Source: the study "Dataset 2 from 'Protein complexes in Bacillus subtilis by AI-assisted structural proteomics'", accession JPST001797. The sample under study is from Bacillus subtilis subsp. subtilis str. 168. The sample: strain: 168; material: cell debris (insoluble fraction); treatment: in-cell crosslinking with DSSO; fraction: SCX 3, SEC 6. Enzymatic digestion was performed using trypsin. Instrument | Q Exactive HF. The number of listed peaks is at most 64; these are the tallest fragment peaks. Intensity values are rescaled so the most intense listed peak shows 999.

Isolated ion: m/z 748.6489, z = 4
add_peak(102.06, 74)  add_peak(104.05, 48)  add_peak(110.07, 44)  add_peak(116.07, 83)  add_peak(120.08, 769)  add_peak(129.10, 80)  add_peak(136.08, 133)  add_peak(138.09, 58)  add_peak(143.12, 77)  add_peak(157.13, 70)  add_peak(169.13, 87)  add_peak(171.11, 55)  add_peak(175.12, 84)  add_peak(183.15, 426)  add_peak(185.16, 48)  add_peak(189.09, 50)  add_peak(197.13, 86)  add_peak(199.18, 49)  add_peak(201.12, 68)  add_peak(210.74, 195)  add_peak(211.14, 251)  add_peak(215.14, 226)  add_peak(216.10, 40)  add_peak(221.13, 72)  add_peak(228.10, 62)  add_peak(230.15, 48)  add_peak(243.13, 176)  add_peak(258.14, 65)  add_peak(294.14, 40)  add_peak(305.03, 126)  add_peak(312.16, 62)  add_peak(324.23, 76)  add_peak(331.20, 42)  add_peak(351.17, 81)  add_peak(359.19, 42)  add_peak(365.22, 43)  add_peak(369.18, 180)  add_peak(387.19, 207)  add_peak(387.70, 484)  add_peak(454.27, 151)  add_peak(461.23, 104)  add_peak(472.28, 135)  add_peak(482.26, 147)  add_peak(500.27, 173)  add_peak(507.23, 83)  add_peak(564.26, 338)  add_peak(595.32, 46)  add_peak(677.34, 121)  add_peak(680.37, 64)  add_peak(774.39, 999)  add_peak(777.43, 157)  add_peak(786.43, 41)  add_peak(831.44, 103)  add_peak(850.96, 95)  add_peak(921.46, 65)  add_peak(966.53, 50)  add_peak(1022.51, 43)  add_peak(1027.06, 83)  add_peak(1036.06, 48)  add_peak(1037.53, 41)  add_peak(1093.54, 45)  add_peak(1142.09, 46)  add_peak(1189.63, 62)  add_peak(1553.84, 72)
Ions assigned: 175.12: y(1), 507.23: y(4), 564.26: y(5), 677.34: y(6), 774.39: y(7), 387.70: y(7)++, 921.46: y(8), 461.23: y(8)++, 1022.51: y(9), 1093.54: y(10), 831.44: y(24)+++, 243.13: b(2), 387.19: b(4), 500.27: b(5), 1036.06: b(21)++, 312.16: b(3)-H2O, 369.18: b(4)-H2O, 482.26: b(5)-H2O, 1027.06: b(21)-H2O++, 102.06: a(1), 215.14: a(2), 359.19: a(4), 472.28: a(5), 143.12: GI-CO internal, 171.11: GI internal, 183.15: IP-CO internal, 189.09: TS internal, 201.12: LS internal, 211.14: IP internal, 216.10: GGT internal, 258.14: LSG internal, 324.23: IPI internal, 110.07: H immonium, 120.08: F immonium
Putative peptide: ELSGIPIIANINAGHTSPIATFPIGGTC[+71.0371]R 0.90
From protein: Putative carboxypeptidase YocD (yocD, O35046)
Position in protein: 282-310
Neutral mass: 2990.566 Da